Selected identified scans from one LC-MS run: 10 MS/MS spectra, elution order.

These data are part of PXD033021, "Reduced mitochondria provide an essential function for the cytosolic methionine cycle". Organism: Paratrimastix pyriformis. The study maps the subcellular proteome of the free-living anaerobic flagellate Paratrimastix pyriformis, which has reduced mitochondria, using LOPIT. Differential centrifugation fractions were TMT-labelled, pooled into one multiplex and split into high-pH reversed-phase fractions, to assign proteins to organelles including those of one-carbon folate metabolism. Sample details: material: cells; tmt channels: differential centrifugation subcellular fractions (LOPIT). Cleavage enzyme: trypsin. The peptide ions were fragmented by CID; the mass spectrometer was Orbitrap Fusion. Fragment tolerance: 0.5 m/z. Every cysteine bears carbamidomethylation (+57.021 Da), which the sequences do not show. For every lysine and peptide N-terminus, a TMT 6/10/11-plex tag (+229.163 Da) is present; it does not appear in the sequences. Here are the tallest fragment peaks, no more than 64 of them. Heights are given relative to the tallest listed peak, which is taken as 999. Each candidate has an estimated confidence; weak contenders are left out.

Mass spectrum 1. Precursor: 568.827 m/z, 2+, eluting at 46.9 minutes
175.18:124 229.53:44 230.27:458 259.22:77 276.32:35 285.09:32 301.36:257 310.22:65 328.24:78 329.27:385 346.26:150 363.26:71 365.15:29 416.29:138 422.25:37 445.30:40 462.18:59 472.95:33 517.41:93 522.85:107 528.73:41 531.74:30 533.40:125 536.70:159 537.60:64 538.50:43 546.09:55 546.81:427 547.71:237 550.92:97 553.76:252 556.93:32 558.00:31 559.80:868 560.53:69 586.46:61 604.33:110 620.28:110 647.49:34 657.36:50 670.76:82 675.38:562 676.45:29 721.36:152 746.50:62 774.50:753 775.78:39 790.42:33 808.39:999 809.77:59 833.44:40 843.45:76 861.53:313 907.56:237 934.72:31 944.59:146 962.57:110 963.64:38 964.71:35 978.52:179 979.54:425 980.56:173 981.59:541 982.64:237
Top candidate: VSTSAVSTR
Confidence in the match: very strong
Modified residues: only the fixed ones; Elemental formula: C44[13C]4H86N13[15N]O17; Bond coverage: 8 of 8; Taxon: Paratrimastix pyriformis
Fragment ions:
175.18 124 y1
229.53 44 unassigned
230.27 458 unassigned
259.22 77 y2-NH3
276.32 35 y2
285.09 32 unassigned
301.36 257 a1
310.22 65 unassigned
328.24 78 unassigned
329.27 385 b1
346.26 150 y3-NH3
363.26 71 y3
365.15 29 unassigned
416.29 138 b2
422.25 37 unassigned
445.30 40 y4-NH3
462.18 59 unassigned
472.95 33 unassigned
517.41 93 b3
522.85 107 unassigned
528.73 41 unassigned
531.74 30 unassigned
533.40 125 y5
536.70 159 unassigned
537.60 64 unassigned
538.50 43 unassigned
546.09 55 unassigned
546.81 427 unassigned
547.71 237 unassigned
550.92 97 unassigned
553.76 252 unassigned
556.93 32 unassigned
558.00 31 unassigned
559.80 868 p-H2O^2
560.53 69 unassigned
586.46 61 b4-H2O
604.33 110 b4
620.28 110 y6
647.49 34 a5
657.36 50 b5-H2O
670.76 82 unassigned
675.38 562 b5
676.45 29 b5+i
721.36 152 y7
746.50 62 a6
774.50 753 b6
775.78 39 unassigned
790.42 33 y8-H2O
808.39 999 y8
809.77 59 unassigned
833.44 40 unassigned
843.45 76 b7-H2O
861.53 313 b7
907.56 237 unassigned
934.72 31 unassigned
944.59 146 b8-H2O
962.57 110 b8
963.64 38 b8+i
964.71 35 unassigned
978.52 179 unassigned
979.54 425 unassigned
980.56 173 unassigned
981.59 541 unassigned
982.64 237 unassigned

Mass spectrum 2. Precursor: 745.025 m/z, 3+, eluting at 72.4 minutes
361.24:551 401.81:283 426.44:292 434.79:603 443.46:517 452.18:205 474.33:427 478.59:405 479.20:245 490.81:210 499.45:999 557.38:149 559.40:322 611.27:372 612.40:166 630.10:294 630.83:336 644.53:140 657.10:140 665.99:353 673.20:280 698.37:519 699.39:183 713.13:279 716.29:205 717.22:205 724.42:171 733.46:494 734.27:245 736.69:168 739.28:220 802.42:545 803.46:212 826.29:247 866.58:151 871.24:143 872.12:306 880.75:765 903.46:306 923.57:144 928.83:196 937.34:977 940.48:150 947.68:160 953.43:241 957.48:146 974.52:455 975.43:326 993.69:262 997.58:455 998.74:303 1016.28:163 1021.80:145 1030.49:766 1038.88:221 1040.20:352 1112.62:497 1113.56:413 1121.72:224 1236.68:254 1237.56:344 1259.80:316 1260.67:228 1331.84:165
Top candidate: SAGNNETAFDGNQSHLWR
Confidence in the match: very strong
Modified residues: only the fixed ones; Elemental formula: C92[13C]4H142N29[15N]O32; Bond coverage: 12 of 17; Taxon: Paratrimastix pyriformis
Fragment ions:
361.24 551 y2
401.81 283 unassigned
426.44 292 unassigned
434.79 603 unassigned
443.46 517 unassigned
452.18 205 unassigned
474.33 427 y3
478.59 405 unassigned
479.20 245 unassigned
490.81 210 unassigned
499.45 999 y8^2
557.38 149 unassigned
559.40 322 b4
611.27 372 y4
612.40 166 y4+i
630.10 294 unassigned
630.83 336 unassigned
644.53 140 unassigned
657.10 140 unassigned
665.99 353 y11^2
673.20 280 unassigned
698.37 519 y5
699.39 183 y5+i
713.13 279 unassigned
716.29 205 y12^2
717.22 205 unassigned
724.42 171 unassigned
733.46 494 unassigned
734.27 245 unassigned
736.69 168 unassigned
739.28 220 p-H2O^3
802.42 545 b6
803.46 212 b6+i
826.29 247 unassigned
866.58 151 unassigned
871.24 143 unassigned
872.12 306 unassigned
880.75 765 b15^2
903.46 306 b7
923.57 144 y16^2
928.83 196 unassigned
937.34 977 b16^2
940.48 150 y7
947.68 160 unassigned
953.43 241 unassigned
957.48 146 b8-NH3
974.52 455 b8
975.43 326 b8+i
993.69 262 unassigned
997.58 455 y8
998.74 303 y8+i
1016.28 163 unassigned
1021.80 145 unassigned
1030.49 766 unassigned
1038.88 221 unassigned
1040.20 352 unassigned
1112.62 497 y9
1113.56 413 y9+i
1121.72 224 b9
1236.68 254 b10
1237.56 344 unassigned
1259.80 316 unassigned
1260.67 228 unassigned
1331.84 165 unassigned

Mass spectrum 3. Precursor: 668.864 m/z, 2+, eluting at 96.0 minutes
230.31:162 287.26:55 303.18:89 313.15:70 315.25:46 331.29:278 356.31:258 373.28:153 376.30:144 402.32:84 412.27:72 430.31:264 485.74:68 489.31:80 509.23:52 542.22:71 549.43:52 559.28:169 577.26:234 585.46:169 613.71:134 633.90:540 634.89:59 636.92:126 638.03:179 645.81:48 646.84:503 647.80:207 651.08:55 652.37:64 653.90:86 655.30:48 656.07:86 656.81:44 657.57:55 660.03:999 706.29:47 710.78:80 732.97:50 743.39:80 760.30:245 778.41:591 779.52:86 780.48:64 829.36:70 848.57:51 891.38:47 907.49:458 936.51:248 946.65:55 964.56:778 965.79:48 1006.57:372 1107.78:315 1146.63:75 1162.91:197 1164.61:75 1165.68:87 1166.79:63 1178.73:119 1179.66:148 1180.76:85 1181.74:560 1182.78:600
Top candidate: TVFSNWPTR
Confidence in the match: very strong
Modified residues: only the fixed ones; Elemental formula: C59[13C]4H94N15[15N]O16; Bond coverage: 5 of 8; Taxon: Paratrimastix pyriformis
Fragment ions:
230.31 162 unassigned
287.26 55 unassigned
303.18 89 a1
313.15 70 unassigned
315.25 46 unassigned
331.29 278 b1
356.31 258 y3-NH3
373.28 153 y3
376.30 144 unassigned
402.32 84 a2
412.27 72 b2-H2O
430.31 264 b2
485.74 68 unassigned
489.31 80 unassigned
509.23 52 unassigned
542.22 71 y4-NH3
549.43 52 a3
559.28 169 y4
577.26 234 b3
585.46 169 unassigned
613.71 134 unassigned
633.90 540 unassigned
634.89 59 unassigned
636.92 126 unassigned
638.03 179 unassigned
645.81 48 unassigned
646.84 503 unassigned
647.80 207 unassigned
651.08 55 unassigned
652.37 64 unassigned
653.90 86 unassigned
655.30 48 y5-H2O
656.07 86 unassigned
656.81 44 unassigned
657.57 55 unassigned
660.03 999 p-H2O^2
706.29 47 unassigned
710.78 80 unassigned
732.97 50 unassigned
743.39 80 y6-NH3
760.30 245 y6
778.41 591 b5
779.52 86 b5+i
780.48 64 unassigned
829.36 70 unassigned
848.57 51 unassigned
891.38 47 unassigned
907.49 458 y7
936.51 248 a6
946.65 55 b6-H2O
964.56 778 b6
965.79 48 unassigned
1006.57 372 y8
1107.78 315 unassigned
1146.63 75 unassigned
1162.91 197 unassigned
1164.61 75 unassigned
1165.68 87 unassigned
1166.79 63 unassigned
1178.73 119 unassigned
1179.66 148 unassigned
1180.76 85 unassigned
1181.74 560 unassigned
1182.78 600 unassigned

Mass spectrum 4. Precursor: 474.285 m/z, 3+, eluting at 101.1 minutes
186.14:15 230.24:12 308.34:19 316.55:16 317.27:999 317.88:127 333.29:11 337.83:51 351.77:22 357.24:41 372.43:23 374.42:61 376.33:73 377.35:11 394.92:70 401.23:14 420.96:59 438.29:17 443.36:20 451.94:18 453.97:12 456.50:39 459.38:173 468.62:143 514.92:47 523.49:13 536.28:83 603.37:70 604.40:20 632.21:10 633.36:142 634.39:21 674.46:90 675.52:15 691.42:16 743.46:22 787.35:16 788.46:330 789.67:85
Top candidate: IIFANPCK
Confidence in the match: very strong
Modified residues: only the fixed ones; Elemental formula: C60[13C]8H111N13[15N]2O15S; Bond coverage: 6 of 7; Taxon: Paratrimastix pyriformis
Fragment ions:
186.14 15 unassigned
230.24 12 unassigned
308.34 19 unassigned
316.55 16 unassigned
317.27 999 y3^2
317.88 127 unassigned
333.29 11 unassigned
337.83 51 b4^2
351.77 22 unassigned
357.24 41 unassigned
372.43 23 unassigned
374.42 61 y4^2
376.33 73 y1
377.35 11 y1+i
394.92 70 b5^2
401.23 14 unassigned
420.96 59 unassigned
438.29 17 unassigned
443.36 20 b6^2
451.94 18 unassigned
453.97 12 unassigned
456.50 39 b2
459.38 173 unassigned
468.62 143 p-H2O^3
514.92 47 unassigned
523.49 13 unassigned
536.28 83 y2
603.37 70 b3
604.40 20 b3+i
632.21 10 unassigned
633.36 142 y3
634.39 21 y3+i
674.46 90 b4
675.52 15 b4+i
691.42 16 unassigned
743.46 22 unassigned
787.35 16 unassigned
788.46 330 b5
789.67 85 unassigned

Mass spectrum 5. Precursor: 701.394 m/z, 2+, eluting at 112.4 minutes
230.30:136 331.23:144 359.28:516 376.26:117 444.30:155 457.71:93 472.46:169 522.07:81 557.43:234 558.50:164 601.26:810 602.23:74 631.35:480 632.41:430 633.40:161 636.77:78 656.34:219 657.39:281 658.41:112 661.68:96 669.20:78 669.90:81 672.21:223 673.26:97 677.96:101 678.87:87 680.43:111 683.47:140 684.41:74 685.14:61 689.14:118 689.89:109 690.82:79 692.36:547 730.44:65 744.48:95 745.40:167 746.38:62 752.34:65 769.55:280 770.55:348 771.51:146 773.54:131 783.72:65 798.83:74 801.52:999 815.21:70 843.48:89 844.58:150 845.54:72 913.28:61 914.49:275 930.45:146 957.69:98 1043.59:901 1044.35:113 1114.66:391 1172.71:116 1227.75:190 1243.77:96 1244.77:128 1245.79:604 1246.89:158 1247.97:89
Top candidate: ELEAELEALR
Confidence in the match: very strong
Modified residues: only the fixed ones; Elemental formula: C58[13C]4H105N14[15N]O21; Bond coverage: 7 of 9; Taxon: Paratrimastix pyriformis
Fragment ions:
230.30 136 unassigned
331.23 144 a1
359.28 516 y3 or b1
376.26 117 unassigned
444.30 155 a2
457.71 93 unassigned
472.46 169 b2
522.07 81 unassigned
557.43 234 unassigned
558.50 164 unassigned
601.26 810 y5 or b3
602.23 74 unassigned
631.35 480 unassigned
632.41 430 unassigned
633.40 161 unassigned
636.77 78 unassigned
656.34 219 unassigned
657.39 281 unassigned
658.41 112 unassigned
661.68 96 unassigned
669.20 78 unassigned
669.90 81 unassigned
672.21 223 unassigned
673.26 97 unassigned
677.96 101 unassigned
678.87 87 unassigned
680.43 111 unassigned
683.47 140 unassigned
684.41 74 unassigned
685.14 61 unassigned
689.14 118 unassigned
689.89 109 unassigned
690.82 79 unassigned
692.36 547 p-H2O^2
730.44 65 y6
744.48 95 unassigned
745.40 167 unassigned
746.38 62 unassigned
752.34 65 unassigned
769.55 280 unassigned
770.55 348 unassigned
771.51 146 unassigned
773.54 131 unassigned
783.72 65 unassigned
798.83 74 unassigned
801.52 999 y7
815.21 70 unassigned
843.48 89 unassigned
844.58 150 unassigned
845.54 72 unassigned
913.28 61 unassigned
914.49 275 b6
930.45 146 y8
957.69 98 unassigned
1043.59 901 y9
1044.35 113 unassigned
1114.66 391 b8
1172.71 116 unassigned
1227.75 190 b9
1243.77 96 unassigned
1244.77 128 unassigned
1245.79 604 unassigned
1246.89 158 unassigned
1247.97 89 unassigned

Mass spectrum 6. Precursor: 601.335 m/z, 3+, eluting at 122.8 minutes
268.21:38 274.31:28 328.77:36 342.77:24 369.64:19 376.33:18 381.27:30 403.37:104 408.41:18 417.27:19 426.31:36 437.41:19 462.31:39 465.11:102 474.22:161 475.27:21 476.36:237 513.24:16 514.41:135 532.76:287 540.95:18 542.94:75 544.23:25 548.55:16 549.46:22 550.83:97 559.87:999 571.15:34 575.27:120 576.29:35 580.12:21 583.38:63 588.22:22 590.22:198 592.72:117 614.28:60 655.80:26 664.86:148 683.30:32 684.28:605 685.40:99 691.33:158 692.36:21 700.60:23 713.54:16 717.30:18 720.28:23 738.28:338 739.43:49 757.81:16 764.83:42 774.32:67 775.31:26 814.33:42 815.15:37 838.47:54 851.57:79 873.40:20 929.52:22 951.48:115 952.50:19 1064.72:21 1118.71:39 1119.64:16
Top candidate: DEPIPGLIYTAEVR
Confidence in the match: very strong
Modified residues: only the fixed ones; Elemental formula: C79[13C]4H133N18[15N]O25; Bond coverage: 8 of 13; Taxon: Paratrimastix pyriformis
Fragment ions:
268.21 38 unassigned
274.31 28 y2
328.77 36 unassigned
342.77 24 unassigned
369.64 19 unassigned
376.33 18 unassigned
381.27 30 unassigned
403.37 104 y3
408.41 18 unassigned
417.27 19 unassigned
426.31 36 y7^2
437.41 19 unassigned
462.31 39 unassigned
465.11 102 unassigned
474.22 161 y4 or b2
475.27 21 unassigned
476.36 237 b7^2
513.24 16 unassigned
514.41 135 unassigned
532.76 287 b8^2
540.95 18 unassigned
542.94 75 unassigned
544.23 25 unassigned
548.55 16 unassigned
549.46 22 unassigned
550.83 97 y10-H2O^2
559.87 999 y10^2
571.15 34 b3
575.27 120 y5
576.29 35 y5+i
580.12 21 unassigned
583.38 63 unassigned
588.22 22 unassigned
590.22 198 unassigned
592.72 117 unassigned
614.28 60 b9^2
655.80 26 unassigned
664.86 148 y12^2 or b10^2
683.30 32 unassigned
684.28 605 b4
685.40 99 b4+i
691.33 158 b11-H2O^2
692.36 21 unassigned
700.60 23 unassigned
713.54 16 unassigned
717.30 18 unassigned
720.28 23 unassigned
738.28 338 y6
739.43 49 y6+i
757.81 16 unassigned
764.83 42 b12^2
774.32 67 unassigned
775.31 26 unassigned
814.33 42 unassigned
815.15 37 unassigned
838.47 54 b6
851.57 79 y7
873.40 20 unassigned
929.52 22 unassigned
951.48 115 b7
952.50 19 b7+i
1064.72 21 b8
1118.71 39 y10
1119.64 16 y10+i

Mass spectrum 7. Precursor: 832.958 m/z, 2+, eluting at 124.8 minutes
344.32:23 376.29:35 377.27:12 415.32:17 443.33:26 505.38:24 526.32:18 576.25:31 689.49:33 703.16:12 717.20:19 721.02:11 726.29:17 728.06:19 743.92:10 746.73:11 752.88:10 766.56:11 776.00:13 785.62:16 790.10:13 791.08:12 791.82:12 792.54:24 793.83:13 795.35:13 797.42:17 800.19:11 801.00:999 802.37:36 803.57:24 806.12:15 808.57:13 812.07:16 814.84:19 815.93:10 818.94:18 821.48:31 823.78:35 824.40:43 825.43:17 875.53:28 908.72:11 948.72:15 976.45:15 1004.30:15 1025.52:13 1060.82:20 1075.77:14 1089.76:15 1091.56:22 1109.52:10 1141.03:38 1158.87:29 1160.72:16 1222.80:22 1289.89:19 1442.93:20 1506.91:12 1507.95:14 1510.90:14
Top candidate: NVM[Oxidation]AEWLAEK
Confidence in the match: strong
Modified residues: oxidation on M3; Elemental formula: C69[13C]8H123N15[15N]2O21S; Bond coverage: 7 of 9; Taxon: Paratrimastix pyriformis
Fragment ions:
344.32 23 b1
376.29 35 y1
377.27 12 y1+i
415.32 17 unassigned
443.33 26 b2
505.38 24 y2
526.32 18 unassigned
576.25 31 y3
689.49 33 y4
703.16 12 unassigned
717.20 19 unassigned
721.02 11 unassigned
726.29 17 unassigned
728.06 19 unassigned
743.92 10 unassigned
746.73 11 unassigned
752.88 10 unassigned
766.56 11 unassigned
776.00 13 unassigned
785.62 16 unassigned
790.10 13 unassigned
791.08 12 unassigned
791.82 12 unassigned
792.54 24 unassigned
793.83 13 unassigned
795.35 13 unassigned
797.42 17 unassigned
800.19 11 unassigned
801.00 999 unassigned
802.37 36 unassigned
803.57 24 unassigned
806.12 15 unassigned
808.57 13 unassigned
812.07 16 unassigned
814.84 19 unassigned
815.93 10 unassigned
818.94 18 unassigned
821.48 31 unassigned
823.78 35 unassigned
824.40 43 unassigned
825.43 17 unassigned
875.53 28 y5
908.72 11 unassigned
948.72 15 unassigned
976.45 15 unassigned
1004.30 15 unassigned
1025.52 13 unassigned
1060.82 20 unassigned
1075.77 14 unassigned
1089.76 15 unassigned
1091.56 22 unassigned
1109.52 10 unassigned
1141.03 38 unassigned
1158.87 29 unassigned
1160.72 16 unassigned
1222.80 22 y8
1289.89 19 unassigned
1442.93 20 unassigned
1506.91 12 unassigned
1507.95 14 unassigned
1510.90 14 unassigned

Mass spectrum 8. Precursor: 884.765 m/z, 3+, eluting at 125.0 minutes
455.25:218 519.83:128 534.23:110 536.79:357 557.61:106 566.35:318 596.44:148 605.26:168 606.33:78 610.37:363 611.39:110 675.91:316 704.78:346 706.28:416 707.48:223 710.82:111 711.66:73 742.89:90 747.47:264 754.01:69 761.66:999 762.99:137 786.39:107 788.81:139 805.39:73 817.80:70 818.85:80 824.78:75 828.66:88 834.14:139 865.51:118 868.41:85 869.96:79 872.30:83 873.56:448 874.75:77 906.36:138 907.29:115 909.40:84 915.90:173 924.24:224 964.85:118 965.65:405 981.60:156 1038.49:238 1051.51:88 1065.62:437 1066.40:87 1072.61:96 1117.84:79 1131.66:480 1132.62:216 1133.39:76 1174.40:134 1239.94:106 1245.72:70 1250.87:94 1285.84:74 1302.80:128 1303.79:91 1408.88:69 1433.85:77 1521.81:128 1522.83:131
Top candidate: EHDIANYFMGNPQTVTADIMR
Confidence in the match: very strong
Modified residues: only the fixed ones; Elemental formula: C112[13C]4H179N30[15N]O36S2; Bond coverage: 14 of 20; Taxon: Paratrimastix pyriformis
Fragment ions:
455.25 218 b6^2
519.83 128 unassigned
534.23 110 y4
536.79 357 b7^2
557.61 106 unassigned
566.35 318 y10^2
596.44 148 unassigned
605.26 168 y5
606.33 78 y5+i
610.37 363 b8^2
611.39 110 unassigned
675.91 316 b9^2
704.78 346 b10^2
706.28 416 y6
707.48 223 y6+i
710.82 111 unassigned
711.66 73 unassigned
742.89 90 unassigned
747.47 264 unassigned
754.01 69 unassigned
761.66 999 b11^2
762.99 137 unassigned
786.39 107 unassigned
788.81 139 unassigned
805.39 73 y7
817.80 70 unassigned
818.85 80 unassigned
824.78 75 unassigned
828.66 88 unassigned
834.14 139 unassigned
865.51 118 unassigned
868.41 85 unassigned
869.96 79 unassigned
872.30 83 y15^2
873.56 448 b13^2
874.75 77 unassigned
906.36 138 y8
907.29 115 unassigned
909.40 84 b6
915.90 173 unassigned
924.24 224 b14^2
964.85 118 y17^2 or b15-H2O^2
965.65 405 unassigned
981.60 156 unassigned
1038.49 238 unassigned
1051.51 88 unassigned
1065.62 437 unassigned
1066.40 87 unassigned
1072.61 96 b7
1117.84 79 b18^2
1131.66 480 y10
1132.62 216 y10+i
1133.39 76 unassigned
1174.40 134 b19^2
1239.94 106 b20^2
1245.72 70 y11
1250.87 94 unassigned
1285.84 74 unassigned
1302.80 128 unassigned
1303.79 91 unassigned
1408.88 69 unassigned
1433.85 77 y13
1521.81 128 b11
1522.83 131 b11+i

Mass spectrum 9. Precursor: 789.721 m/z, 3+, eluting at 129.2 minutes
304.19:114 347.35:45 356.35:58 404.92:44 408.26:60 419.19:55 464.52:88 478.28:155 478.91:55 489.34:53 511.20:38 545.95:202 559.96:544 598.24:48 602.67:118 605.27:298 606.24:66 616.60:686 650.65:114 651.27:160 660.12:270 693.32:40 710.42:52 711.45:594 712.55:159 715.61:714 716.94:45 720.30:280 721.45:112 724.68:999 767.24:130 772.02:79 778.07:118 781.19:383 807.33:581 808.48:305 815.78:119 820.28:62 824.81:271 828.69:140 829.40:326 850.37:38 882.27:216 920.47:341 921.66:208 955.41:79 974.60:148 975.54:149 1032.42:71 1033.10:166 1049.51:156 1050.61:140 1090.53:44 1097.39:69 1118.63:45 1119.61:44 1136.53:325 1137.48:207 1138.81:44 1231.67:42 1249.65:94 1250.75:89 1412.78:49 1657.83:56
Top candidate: GSHSLPFYLSEISDWDER
Confidence in the match: very strong
Modified residues: only the fixed ones; Elemental formula: C104[13C]4H156N25[15N]O34; Bond coverage: 14 of 17
Fragment ions:
304.19 114 y2
347.35 45 unassigned
356.35 58 unassigned
404.92 44 b6^2
408.26 60 unassigned
419.19 55 y3
464.52 88 unassigned
478.28 155 b7^2
478.91 55 unassigned
489.34 53 unassigned
511.20 38 b3
545.95 202 unassigned
559.96 544 b8^2
598.24 48 b4
602.67 118 unassigned
605.27 298 y4
606.24 66 y4+i
616.60 686 b9^2
650.65 114 unassigned
651.27 160 unassigned
660.12 270 b10^2
693.32 40 unassigned
710.42 52 unassigned
711.45 594 b5
712.55 159 b5+i
715.61 714 b11-H2O^2
716.94 45 unassigned
720.30 280 y5
721.45 112 y5+i
724.68 999 b11^2
767.24 130 unassigned
772.02 79 unassigned
778.07 118 unassigned
781.19 383 b12^2
807.33 581 y6
808.48 305 unassigned
815.78 119 unassigned
820.28 62 unassigned
824.81 271 b13^2
828.69 140 y13^2
829.40 326 unassigned
850.37 38 unassigned
882.27 216 b14^2
920.47 341 y7
921.66 208 y7+i
955.41 79 b7
974.60 148 unassigned
975.54 149 unassigned
1032.42 71 unassigned
1033.10 166 unassigned
1049.51 156 y8
1050.61 140 unassigned
1090.53 44 a8
1097.39 69 unassigned
1118.63 45 b8
1119.61 44 unassigned
1136.53 325 y9
1137.48 207 y9+i
1138.81 44 unassigned
1231.67 42 b9
1249.65 94 y10
1250.75 89 y10+i
1412.78 49 y11
1657.83 56 unassigned

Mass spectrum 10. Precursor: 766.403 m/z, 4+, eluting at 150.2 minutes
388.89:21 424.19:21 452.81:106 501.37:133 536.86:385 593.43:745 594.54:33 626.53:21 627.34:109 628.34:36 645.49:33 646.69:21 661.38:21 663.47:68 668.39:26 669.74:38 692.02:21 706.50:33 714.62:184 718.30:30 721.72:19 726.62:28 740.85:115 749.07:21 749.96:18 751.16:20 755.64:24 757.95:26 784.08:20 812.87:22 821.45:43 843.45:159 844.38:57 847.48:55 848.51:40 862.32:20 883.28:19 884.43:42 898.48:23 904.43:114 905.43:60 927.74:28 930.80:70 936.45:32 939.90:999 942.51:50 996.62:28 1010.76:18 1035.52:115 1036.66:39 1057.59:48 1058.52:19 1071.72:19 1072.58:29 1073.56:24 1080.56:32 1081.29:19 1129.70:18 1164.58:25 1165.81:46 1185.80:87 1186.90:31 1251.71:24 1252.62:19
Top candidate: ACLAMAGPALPGAAPNELADVESPLLER
Confidence in the match: strong
Modified residues: only the fixed ones; Elemental formula: C130[13C]4H221N34[15N]O42S2; Bond coverage: 10 of 27; Taxon: Paratrimastix pyriformis
Fragment ions:
388.89 21 unassigned
424.19 21 unassigned
452.81 106 b7^2
501.37 133 b8^2
536.86 385 b9^2
593.43 745 b10^2
594.54 33 unassigned
626.53 21 unassigned
627.34 109 y5 or b4-H2O
628.34 36 unassigned
645.49 33 b4
646.69 21 unassigned
661.38 21 unassigned
663.47 68 unassigned
668.39 26 unassigned
669.74 38 unassigned
692.02 21 unassigned
706.50 33 unassigned
714.62 184 y6
718.30 30 unassigned
721.72 19 unassigned
726.62 28 unassigned
740.85 115 unassigned
749.07 21 unassigned
749.96 18 unassigned
751.16 20 unassigned
755.64 24 unassigned
757.95 26 unassigned
784.08 20 unassigned
812.87 22 unassigned
821.45 43 unassigned
843.45 159 y7
844.38 57 y7+i
847.48 55 b6
848.51 40 unassigned
862.32 20 unassigned
883.28 19 unassigned
884.43 42 unassigned
898.48 23 unassigned
904.43 114 b7
905.43 60 b7+i
927.74 28 unassigned
930.80 70 unassigned
936.45 32 unassigned
939.90 999 y18^2
942.51 50 y8
996.62 28 unassigned
1010.76 18 unassigned
1035.52 115 unassigned
1036.66 39 unassigned
1057.59 48 y9
1058.52 19 y9+i
1071.72 19 unassigned
1072.58 29 b9
1073.56 24 b9+i
1080.56 32 unassigned
1081.29 19 unassigned
1129.70 18 unassigned
1164.58 25 unassigned
1165.81 46 unassigned
1185.80 87 b10
1186.90 31 b10+i
1251.71 24 unassigned
1252.62 19 unassigned